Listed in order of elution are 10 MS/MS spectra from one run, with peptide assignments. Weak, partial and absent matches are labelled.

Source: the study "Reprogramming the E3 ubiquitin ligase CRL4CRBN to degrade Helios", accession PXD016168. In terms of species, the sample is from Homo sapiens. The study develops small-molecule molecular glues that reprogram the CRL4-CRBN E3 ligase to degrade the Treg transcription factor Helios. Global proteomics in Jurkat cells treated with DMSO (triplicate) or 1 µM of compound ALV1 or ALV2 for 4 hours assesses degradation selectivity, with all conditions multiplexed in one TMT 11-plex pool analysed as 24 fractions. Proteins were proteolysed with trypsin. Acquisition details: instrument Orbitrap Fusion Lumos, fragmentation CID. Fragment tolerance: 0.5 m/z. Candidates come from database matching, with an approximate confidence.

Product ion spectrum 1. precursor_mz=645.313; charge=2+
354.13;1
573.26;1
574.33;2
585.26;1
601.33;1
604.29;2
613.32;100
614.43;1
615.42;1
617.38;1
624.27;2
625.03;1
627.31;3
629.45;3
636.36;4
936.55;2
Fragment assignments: 636.36: p-18^2
Match: (tmt)-SGYC(cam)AM(ox)ISR - 0.60; else anything else - 0.40
Neutral mass: 1288.611 Da

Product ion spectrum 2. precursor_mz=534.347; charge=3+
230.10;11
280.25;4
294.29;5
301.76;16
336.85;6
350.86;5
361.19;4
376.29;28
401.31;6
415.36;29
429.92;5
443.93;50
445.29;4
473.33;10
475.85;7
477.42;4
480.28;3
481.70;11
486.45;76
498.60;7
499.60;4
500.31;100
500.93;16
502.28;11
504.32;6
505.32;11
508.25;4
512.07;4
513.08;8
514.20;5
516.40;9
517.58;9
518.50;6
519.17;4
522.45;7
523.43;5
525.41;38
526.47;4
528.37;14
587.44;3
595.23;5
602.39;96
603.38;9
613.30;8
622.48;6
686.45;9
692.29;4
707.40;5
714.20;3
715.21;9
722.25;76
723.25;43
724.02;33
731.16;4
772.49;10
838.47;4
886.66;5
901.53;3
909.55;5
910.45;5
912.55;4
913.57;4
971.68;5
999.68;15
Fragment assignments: 376.29: y1 +K(tmt) | 505.32: y2 +E | 602.39: y3 +P | 301.76: y3^2 | 772.49: y5 +GI | 901.53: y6 +E | 587.44: b1 +(tmt)-K(tmt) | 294.29: b1^2 | 350.86: b2^2 +I | 415.36: b3^2 +E | 886.66: b4 +G | 443.93: b4^2 | 999.68: b5 +I | 500.31: b5^2 | 613.30: b7^2 +PE | 528.37: p-18^3 | 603.38: y3+i
Match: (tmt)-K(tmt)IEGIPEK(tmt) - 0.99
Cleavages seen: 7 of 7
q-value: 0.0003
Protein: Zinc finger MYM-type protein 5 (ZMYM5, Q9UJ78)
Neutral mass: 1600.019 Da
Stretches of unproven order: none

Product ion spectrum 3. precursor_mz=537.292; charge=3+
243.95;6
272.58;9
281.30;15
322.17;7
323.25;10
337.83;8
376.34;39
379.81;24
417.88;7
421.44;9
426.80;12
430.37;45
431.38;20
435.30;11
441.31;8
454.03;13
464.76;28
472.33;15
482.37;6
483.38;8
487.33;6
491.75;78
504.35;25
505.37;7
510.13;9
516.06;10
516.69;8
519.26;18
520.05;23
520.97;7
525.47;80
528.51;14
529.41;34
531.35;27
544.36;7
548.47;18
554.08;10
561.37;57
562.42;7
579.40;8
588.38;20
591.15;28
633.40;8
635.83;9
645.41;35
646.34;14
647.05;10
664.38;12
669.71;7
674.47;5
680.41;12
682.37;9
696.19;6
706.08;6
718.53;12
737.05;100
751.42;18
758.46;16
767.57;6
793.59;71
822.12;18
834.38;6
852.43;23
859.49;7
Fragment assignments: 322.17: y2 +M(ox)R | 435.30: y3 +L | 664.38: y5 +QT | 751.42: y6 +S | 376.34: y6^2 | 852.43: y7 +T | 426.80: y7^2 | 483.38: y8^2 +L | 645.41: b4 | 758.46: b5 +L | 859.49: b6 +T | 430.37: b6^2 | 588.38: b9^2 +SQT | 718.53: b11^2 +LM(ox) | 519.26: y4-17 | 421.44: b6-18^2 | 579.40: b9-18^2 | 504.35: a3 | 646.34: b4+i
Match: (tmt)-AAC(cam)ILTSQTLM(ox)R - 0.99
Cleavages seen: 7 of 11
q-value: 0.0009
Protein: Disco-interacting protein 2 homolog B (DIP2B, Q9P265)
Neutral mass: 1608.854 Da
Stretches of unproven order: A1-I4, Q8-T9

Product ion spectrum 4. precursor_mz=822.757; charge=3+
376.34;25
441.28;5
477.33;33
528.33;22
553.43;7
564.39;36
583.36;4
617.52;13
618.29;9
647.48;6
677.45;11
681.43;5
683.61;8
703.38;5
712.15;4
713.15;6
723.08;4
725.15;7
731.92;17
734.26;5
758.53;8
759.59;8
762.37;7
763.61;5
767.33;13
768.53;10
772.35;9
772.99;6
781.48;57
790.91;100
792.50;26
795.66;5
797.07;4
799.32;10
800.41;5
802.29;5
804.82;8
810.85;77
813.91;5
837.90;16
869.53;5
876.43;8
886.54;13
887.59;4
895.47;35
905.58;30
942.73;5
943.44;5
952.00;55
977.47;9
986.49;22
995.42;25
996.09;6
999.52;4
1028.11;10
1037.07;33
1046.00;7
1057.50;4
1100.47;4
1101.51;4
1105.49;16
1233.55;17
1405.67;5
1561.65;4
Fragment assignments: 376.34: y1 +K(tmt) | 477.33: y2 +T | 564.39: y3 +S | 677.45: y4 +L | 792.50: y5 +D | 905.58: y6 +L | 617.52: y10^2 | 681.43: y11^2 +Q | 762.37: b4 | 876.43: b5 +N | 977.47: b6 +T | 1105.49: b7 +Q | 1233.55: b8 +Q | 1405.67: b10 +GD | 703.38: b10^2 | 731.92: b11^2 +G | 1561.65: b12 +V | 781.48: b12^2 | 837.90: b13^2 +L | 895.47: b14^2 +D | 952.00: b15^2 +L | 995.42: b16^2 +S | 772.35: b12-18^2 | 886.54: b14-18^2 | 986.49: b16-18^2
Match: (tmt)-M(ox)QEQNTQQGDGVLDLSTK(tmt) - 0.99
Cleavages seen: 13 of 17
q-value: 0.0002
Protein: Ligand-dependent nuclear receptor corepressor-like protein (LCORL, Q8N3X6)
Neutral mass: 2465.249 Da
Stretches of unproven order: M1-Q4, G9-D10

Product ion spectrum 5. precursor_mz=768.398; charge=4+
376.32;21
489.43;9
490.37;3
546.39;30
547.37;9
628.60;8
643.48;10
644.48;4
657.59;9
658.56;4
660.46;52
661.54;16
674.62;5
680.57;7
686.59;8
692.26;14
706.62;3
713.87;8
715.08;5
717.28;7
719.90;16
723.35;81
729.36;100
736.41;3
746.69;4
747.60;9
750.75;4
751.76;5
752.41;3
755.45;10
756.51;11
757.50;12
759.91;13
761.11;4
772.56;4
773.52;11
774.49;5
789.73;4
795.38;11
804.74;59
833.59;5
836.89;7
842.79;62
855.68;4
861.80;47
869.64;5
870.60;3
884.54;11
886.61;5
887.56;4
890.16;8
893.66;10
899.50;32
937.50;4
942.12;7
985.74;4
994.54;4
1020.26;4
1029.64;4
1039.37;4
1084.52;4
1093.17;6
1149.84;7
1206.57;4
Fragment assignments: 376.32: y1 +K(tmt) | 489.43: y2 +L | 546.39: y3 +G | 660.46: y4 +N | 773.52: y5 +L | 886.61: y6 +L | 692.26: b4 | 937.50: b7 +SSA | 994.54: b8 +G | 772.56: b13^2 | 884.54: b15^2 +SH | 942.12: b16^2 +D | 657.59: b17^3 +S | 686.59: b18^3 +S | 1093.17: b19^2 +Q | 729.36: b19^3 | 804.74: b21^3 +LL | 842.79: b22^3 +N | 861.80: b23^3 +G | 899.50: b24^3 +L | 756.51: y5-17 | 643.48: y4-17 or y10-18^2 | 755.45: y12-18^2 or y5-18 | 490.37: y2+i | 547.37: y3+i | 661.54: y4+i | 774.49: y5+i | 887.56: y6+i
Match: (tmt)-MAPYSSAGPSHLDSHDSSQLLNGLK(tmt) - 0.99
Cleavages seen: 14 of 24
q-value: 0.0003
Protein: Diacylglycerol lipase-beta (DAGLB, Q8NCG7)
Neutral mass: 3069.563 Da
Stretches of unproven order: M1-Y4, S5-A7, P9-D13, S14-H15

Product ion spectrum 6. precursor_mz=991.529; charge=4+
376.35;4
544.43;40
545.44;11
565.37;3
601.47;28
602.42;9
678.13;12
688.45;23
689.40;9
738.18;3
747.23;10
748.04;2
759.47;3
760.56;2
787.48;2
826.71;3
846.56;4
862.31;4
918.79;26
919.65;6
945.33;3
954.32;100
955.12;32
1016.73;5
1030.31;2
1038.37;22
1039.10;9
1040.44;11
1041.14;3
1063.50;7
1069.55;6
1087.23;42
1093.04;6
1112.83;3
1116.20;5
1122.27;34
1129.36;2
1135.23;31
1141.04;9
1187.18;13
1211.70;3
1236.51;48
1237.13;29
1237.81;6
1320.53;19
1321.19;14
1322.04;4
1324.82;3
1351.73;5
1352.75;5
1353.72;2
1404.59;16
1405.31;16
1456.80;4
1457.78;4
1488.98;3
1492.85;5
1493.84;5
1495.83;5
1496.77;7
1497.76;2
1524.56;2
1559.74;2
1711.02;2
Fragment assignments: 376.35: y1 +K(tmt) | 544.43: y3 +PA | 601.47: y4 +G | 688.45: y5 +S | 759.47: y6 +A | 846.56: y7 +S | 1324.82: y13 | 1492.85: y15 +PA | 747.23: y15^2 | 678.13: b10^2 | 826.71: b13^2 +PAE | 918.79: b15^2 +AL | 954.32: b16^2 +A | 1038.37: b18^2 +PA | 1122.27: b20^2 +PA | 1236.51: b22^2 +EV | 1320.53: b24^2 +PA | 1404.59: b26^2 +PA | 1237.81: b9-18 | 545.44: y3+i | 602.42: y4+i | 689.40: y5+i | 1493.84: y15+i
Match: (tmt)-ASNDQRPQEVPAEALAPAPAEVPAPAPAAASASGPAK(tmt) - 0.90
Cleavages seen: 15 of 36
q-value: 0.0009
Protein: Nischarin (NISCH, Q9Y2I1)
Neutral mass: 3962.087 Da
Stretches of unproven order: A1-V10, P11-E13, A14-L15, P17-A18, P19-A20, E21-V22, P23-A24, P25-A26, P27-A30, P35-A36

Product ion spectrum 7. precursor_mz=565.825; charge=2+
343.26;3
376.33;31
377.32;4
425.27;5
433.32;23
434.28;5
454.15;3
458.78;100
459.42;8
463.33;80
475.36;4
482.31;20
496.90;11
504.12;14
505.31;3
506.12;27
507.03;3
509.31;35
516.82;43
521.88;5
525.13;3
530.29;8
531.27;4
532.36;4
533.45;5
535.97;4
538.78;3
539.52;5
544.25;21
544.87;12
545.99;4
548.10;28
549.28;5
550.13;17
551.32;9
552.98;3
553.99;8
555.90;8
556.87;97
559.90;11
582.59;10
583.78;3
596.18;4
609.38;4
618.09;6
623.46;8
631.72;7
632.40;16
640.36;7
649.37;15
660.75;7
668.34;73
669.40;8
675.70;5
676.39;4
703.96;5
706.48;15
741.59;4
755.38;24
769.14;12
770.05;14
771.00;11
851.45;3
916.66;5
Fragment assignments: 376.33: y1 +K(tmt) | 463.33: y2 +S | 649.37: y3 +W | 706.48: y4 +G | 916.66: y6 +PL | 458.78: y6^2 | 509.31: y7^2 +T | 425.27: b4 | 482.31: b5 +G | 668.34: b6 +W | 755.38: b7 +S | 632.40: y3-17 | 640.36: a6 | 556.87: p-18^2 | 377.32: y1+i | 669.40: b6+i
Match: (ac)-ATPLGWSK(tmt) - 0.99
Cleavages seen: 6 of 7
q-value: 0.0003
Protein: Spermatogenesis-associated protein 24 (SPATA24, Q86W54)
Neutral mass: 1129.635 Da
Stretches of unproven order: P3-L4

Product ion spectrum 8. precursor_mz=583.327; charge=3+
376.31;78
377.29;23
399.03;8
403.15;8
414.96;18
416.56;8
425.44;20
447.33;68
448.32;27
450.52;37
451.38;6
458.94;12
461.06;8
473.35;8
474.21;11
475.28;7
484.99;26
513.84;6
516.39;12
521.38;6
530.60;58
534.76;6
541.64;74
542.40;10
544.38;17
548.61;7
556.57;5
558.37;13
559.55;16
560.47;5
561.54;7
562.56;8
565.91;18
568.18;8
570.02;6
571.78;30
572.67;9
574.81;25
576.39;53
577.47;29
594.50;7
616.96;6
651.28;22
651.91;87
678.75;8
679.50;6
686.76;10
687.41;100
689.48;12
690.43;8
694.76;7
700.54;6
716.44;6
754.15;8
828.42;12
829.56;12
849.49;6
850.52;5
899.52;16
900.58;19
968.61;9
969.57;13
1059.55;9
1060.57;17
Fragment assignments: 376.31: y1 +K(tmt) | 447.33: y2 +A | 576.39: y3 +E | 689.48: y4 +I | 849.49: y5 +C(cam) | 425.44: y5^2 | 461.06: y6^2 +A | 574.81: y8^2 +NI | 828.42: b5 | 414.96: b5^2 | 899.52: b6 +A | 450.52: b6^2 | 1059.55: b7 +C(cam) | 530.60: b7^2 | 651.28: b9^2 +IE | 558.37: y3-18 | 521.38: b7-18^2 | 377.29: y1+i | 448.32: y2+i
Match: (tmt)-EEINIAC(cam)IEAK(tmt) - 0.99
Cleavages seen: 7 of 10
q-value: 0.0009
Protein: Alpha-catulin (CTNNAL1, Q9UBT7)
Neutral mass: 1746.959 Da
Stretches of unproven order: E1-I3, N4-I5

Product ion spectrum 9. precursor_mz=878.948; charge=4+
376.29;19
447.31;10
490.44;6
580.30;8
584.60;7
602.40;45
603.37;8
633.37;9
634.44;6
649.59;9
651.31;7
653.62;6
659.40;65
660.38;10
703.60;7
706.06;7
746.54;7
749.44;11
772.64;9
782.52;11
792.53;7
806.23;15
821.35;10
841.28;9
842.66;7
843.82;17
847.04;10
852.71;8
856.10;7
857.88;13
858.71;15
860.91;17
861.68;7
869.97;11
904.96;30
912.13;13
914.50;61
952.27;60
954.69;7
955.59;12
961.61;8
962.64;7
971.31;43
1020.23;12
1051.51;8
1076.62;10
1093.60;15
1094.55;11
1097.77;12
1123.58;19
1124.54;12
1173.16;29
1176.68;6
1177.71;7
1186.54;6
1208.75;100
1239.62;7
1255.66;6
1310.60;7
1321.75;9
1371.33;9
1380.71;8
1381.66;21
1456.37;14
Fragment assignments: 376.29: y1 +K(tmt) | 602.40: y3 +PE | 659.40: y4 +G | 772.64: y5 +L | 651.31: b10^2 | 912.13: b14^2 | 1123.58: b17^2 +PYY | 1173.16: b18^2 +V | 1208.75: b19^2 +A | 1321.75: b21^2 +PE | 1371.33: b22^2 +V | 1456.37: b24^2 +LG | 1380.71: b11-18 | 1381.66: b11-17 | 1097.77: y8 or y17-18^2 | 603.37: y3+i | 660.38: y4+i
Match: (tmt)-ETTSHNSLTTPC(cam)YTPYYVAPEVLGPEK(tmt) - 0.90
Cleavages seen: 10 of 26
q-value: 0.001
Protein: MAP kinase-activated protein kinase 2 (MAPKAPK2, P49137)
Neutral mass: 3511.763 Da
Stretches of unproven order: E1-T10, P11-T14, P15-Y17, P20-E21, P25-E26

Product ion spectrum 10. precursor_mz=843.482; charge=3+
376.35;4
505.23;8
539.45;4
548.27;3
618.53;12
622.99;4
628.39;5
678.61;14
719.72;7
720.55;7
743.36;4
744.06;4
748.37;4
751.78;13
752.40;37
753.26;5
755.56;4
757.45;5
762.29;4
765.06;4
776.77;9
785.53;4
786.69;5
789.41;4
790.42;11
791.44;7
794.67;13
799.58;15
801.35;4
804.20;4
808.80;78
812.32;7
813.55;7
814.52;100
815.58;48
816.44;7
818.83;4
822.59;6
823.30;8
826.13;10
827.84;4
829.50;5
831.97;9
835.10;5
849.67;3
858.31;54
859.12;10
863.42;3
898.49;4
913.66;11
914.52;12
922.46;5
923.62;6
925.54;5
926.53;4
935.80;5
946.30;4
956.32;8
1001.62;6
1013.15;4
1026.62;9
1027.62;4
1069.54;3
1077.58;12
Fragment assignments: 376.35: y1 +K(tmt) | 505.23: y2 +E | 618.53: y3 +I | 814.52: y5 +PV | 913.66: y6 +V | 925.54: b6 | 678.61: b10^2 | 808.80: b12^2 +M(ox)L | 858.31: b13^2 +V | 1077.58: b17^2 | 799.58: b12-18^2 | 751.78: b11^2 or y11^2 | 1026.62: y7 or b7 | 815.58: y5+i
Match: (tmt)-IHFGQITSNQM(ox)LVPVIEK(tmt) - 0.99
Cleavages seen: 7 of 17
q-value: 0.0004
Protein: WD repeat-containing protein 3 (WDR3, Q9UNX4)
Neutral mass: 2527.424 Da
Stretches of unproven order: I1-I6, T7-Q10, M11-L12, P14-V15